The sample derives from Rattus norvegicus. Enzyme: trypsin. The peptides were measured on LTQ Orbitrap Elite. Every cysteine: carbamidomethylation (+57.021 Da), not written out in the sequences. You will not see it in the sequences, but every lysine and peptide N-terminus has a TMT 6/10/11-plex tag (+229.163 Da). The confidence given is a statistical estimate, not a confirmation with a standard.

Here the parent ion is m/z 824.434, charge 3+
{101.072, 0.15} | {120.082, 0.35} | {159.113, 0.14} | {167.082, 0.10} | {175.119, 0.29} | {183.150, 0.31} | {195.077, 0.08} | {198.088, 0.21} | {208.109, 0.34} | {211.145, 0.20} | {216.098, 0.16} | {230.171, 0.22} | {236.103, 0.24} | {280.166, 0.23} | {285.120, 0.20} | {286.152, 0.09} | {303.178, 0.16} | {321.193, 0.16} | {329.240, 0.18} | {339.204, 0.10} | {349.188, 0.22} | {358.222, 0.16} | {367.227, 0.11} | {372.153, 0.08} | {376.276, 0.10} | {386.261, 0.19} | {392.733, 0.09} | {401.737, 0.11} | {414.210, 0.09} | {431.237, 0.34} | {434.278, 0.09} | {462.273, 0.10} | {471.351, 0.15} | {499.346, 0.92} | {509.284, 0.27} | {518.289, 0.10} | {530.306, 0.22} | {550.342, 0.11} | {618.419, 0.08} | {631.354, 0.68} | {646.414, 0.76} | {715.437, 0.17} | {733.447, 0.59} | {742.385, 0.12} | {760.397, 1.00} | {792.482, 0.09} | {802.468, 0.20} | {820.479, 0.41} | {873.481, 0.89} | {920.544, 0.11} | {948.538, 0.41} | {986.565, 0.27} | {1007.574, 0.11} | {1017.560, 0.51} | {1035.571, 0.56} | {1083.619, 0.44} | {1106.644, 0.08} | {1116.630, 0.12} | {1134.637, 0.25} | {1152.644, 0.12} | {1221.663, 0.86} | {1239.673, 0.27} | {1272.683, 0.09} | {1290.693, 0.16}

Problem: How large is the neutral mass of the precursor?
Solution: 2470.280 Da, from (m/z − 1.00728) × 3.

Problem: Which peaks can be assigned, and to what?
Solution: 175.119 [y1 +R], 303.178 [y2 +Q], 431.237 [y3 +Q], 530.306 [y4 +V], 631.354 [y5 +T], 760.397 [y6 +E], 873.481 [y7 +L], 986.565 [y8 +L], 1083.619 [y9 +P], 329.240 [b1 +V], 386.261 [b2 +G], 499.346 [b3 +I], 646.414 [b4 +F], 733.447 [b5 +S], 820.479 [b6 +S], 948.538 [b7 +Q], 1035.571 [b8 +S], 1134.637 [b9 +V], 1221.663 [b10 +S], 286.152 [y2-NH3], 414.210 [y3-NH3], 742.385 [y6-H2O], 1152.644 [y10-H3PO4], 1239.673 [y11-H3PO4], 715.437 [b5-H2O], 802.468 [b6-H2O], 1017.560 [b8-H2O], 1116.630 [b9-H2O], 1290.693 [b11-H3PO4], 471.351 [a3], 618.419 [a4], 792.482 [a6], 920.544 [a7], 1007.574 [a8], 1106.644 [a9], 183.150 [int(PL-CO)], 198.088 [int(SQ-H2O)], 211.145 [int(PL)], 216.098 [int(SQ)], 101.072 [immonium Q], 120.082 [immonium F], 230.171 [whole tag]

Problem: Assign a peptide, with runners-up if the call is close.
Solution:
* VGIFSSQSVSS[Phospho]PLLETVQQR [0.95]

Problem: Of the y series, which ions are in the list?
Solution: y1, y2, y3, y4, y5, y6, y7, y8 and y9.